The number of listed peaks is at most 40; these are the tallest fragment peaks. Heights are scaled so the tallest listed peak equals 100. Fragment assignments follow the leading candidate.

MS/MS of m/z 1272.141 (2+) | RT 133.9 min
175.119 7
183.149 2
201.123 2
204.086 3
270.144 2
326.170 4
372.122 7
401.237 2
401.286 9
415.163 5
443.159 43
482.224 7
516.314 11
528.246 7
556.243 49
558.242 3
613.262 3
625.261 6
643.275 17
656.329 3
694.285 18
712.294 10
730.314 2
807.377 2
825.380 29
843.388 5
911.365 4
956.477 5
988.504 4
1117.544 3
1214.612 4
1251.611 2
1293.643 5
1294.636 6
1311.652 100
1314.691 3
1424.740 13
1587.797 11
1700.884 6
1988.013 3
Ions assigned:
- 1311.65: y_11
- 556.24: b_5
- 443.16: b_4
- 825.38: b_8-H2O
- 643.28: b_6
- 1424.74: y_12
- 1587.80: y_13
- 516.31: y_4
- 712.29: b_7-H2O
- 401.29: y_3
- 175.12: y_1
- 528.25: a_5
- 372.12: b_3
- 625.26: b_6-H2O
- 1294.64: y_11-NH3
- 1700.88: y_14
- 956.48: b_9
- 415.16: a_4
- 1293.64: y_11-H2O
- 843.39: b_8
- 988.50: y_8
- 1117.54: y_9
- 656.33: y_11^2
- 1988.01: y_17
- 730.31: b_7
- 201.12: internal IS
- 401.24: internal ISSL
Putative peptide: C(pyrocam)LDAISSLLYLPPEQQTDDLLR (70%)
Observed mass: 2542.267 Da

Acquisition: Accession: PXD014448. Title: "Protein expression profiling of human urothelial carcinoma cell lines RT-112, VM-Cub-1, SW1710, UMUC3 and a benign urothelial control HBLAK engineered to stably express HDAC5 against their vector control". The sample analysed here came from Homo sapiens. Experimental condition: strain: SW1710; material: cultured cells; genotype: HDAC5 overexpression (lentiviral); health: urothelial carcinoma; medium: DMEM GlutaMAX with 10% fetal calf serum. The sample was digested using trypsin. Fragmentation: HCD; instrument: Q Exactive.